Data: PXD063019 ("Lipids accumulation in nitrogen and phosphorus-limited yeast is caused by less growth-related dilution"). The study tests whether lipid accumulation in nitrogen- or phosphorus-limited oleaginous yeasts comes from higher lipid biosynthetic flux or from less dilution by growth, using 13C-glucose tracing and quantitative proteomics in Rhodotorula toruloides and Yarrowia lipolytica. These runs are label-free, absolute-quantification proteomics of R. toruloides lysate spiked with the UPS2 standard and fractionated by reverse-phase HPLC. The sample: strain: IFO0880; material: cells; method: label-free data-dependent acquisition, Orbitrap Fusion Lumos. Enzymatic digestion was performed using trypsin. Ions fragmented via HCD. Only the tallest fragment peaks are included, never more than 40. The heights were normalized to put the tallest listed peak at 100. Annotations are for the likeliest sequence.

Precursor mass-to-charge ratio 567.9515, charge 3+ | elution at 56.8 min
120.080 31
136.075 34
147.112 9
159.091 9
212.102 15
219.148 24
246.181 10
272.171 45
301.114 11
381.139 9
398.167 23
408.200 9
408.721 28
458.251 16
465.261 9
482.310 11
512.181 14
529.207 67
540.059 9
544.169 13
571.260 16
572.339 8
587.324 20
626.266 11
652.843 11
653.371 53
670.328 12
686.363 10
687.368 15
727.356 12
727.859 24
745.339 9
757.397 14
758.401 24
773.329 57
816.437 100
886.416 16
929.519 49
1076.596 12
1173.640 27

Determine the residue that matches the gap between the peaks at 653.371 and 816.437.
The step is 163.066; tyrosine (Y) has residue mass 163.063 and matches it.

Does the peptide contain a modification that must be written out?
No, none to report.

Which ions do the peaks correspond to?
120.080 [Imm-F] | 136.075 [Imm-Y] | 147.112 [y1] | 212.102 [b2] | 246.181 [y2] | 301.114 [int. NGE] | 381.139 [b4-NH3] | 398.167 [b4] | 408.200 [int. GNHV] | 408.721 [y7^2] | 465.261 [y8^2] | 482.310 [y4] | 512.181 [b5-NH3] | 529.207 [b5] | 587.324 [y10^2] | 626.266 [b6] | 652.843 [y11^2] | 653.371 [y6] | 773.329 [b7] | 816.437 [y7] | 886.416 [b8] | 929.519 [y8] | 1076.596 [y9] | 1173.640 [y10]

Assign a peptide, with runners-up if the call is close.
PNGEMPFLYGNHVVK
Estimated confidence: very high, 99%
Not ruled out: none

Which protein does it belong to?
60S ribosome subunit biogenesis protein NIP7 (RHTO0S_05e10902g, A0A061ATT5, Rhodotorula toruloides), residues 101 to 115; number of other genes with the same peptide: 2.